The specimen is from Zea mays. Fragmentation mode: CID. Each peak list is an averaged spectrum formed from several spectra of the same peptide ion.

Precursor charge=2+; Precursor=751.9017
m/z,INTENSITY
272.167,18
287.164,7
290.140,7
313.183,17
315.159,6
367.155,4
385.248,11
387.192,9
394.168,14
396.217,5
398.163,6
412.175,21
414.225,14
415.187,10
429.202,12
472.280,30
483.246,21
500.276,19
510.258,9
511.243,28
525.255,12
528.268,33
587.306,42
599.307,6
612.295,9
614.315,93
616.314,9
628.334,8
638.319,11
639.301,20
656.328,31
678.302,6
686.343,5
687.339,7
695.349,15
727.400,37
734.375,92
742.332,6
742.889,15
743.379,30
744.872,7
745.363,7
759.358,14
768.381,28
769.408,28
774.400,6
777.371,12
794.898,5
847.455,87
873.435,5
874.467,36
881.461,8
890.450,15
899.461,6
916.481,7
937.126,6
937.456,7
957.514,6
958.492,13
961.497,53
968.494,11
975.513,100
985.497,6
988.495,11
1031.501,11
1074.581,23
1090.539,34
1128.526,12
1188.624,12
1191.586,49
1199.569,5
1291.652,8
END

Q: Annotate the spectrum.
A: 975.513 y8, 734.375 y6, 847.455 y7, 587.306 y5, 528.268 b6, 656.328 b7, 472.280 y4, 743.379 precursor-NH3++, 511.243 b6-NH3, 769.408 b8, 1074.581 y9, 412.175 b5-NH3, 639.301 b7-NH3, 500.276 a6, 272.167 y2, 695.349 y13++, 742.889 precursor-H2O++, 958.492 y8-NH3, 429.202 b5, 1188.624 y10, 638.319 y11++, 385.248 y3, 1031.501 b10, 510.258 b6-H2O, 628.334 a7, 916.481 b9, 287.164 a4, 957.514 y8-H2O, 315.159 b4, 899.461 b9-NH3, 686.343 y13-H2O++

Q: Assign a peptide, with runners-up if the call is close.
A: LGGSNVQLFDSLPR
Confidence: high, 99%

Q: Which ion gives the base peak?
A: Identity of m/z 975.513: y8 - the last 8 residues (QLFDSLPR), charge 1+.

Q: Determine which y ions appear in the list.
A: y2, y3, y4, y5, y6, y7, y8, y9, y10, y11 and y13.

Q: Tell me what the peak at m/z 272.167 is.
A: m/z 272.167 is assigned as y2, that is, the last 2 residues (PR), charge 1+.

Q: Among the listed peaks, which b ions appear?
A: b4, b5, b6, b7, b8, b9 and b10.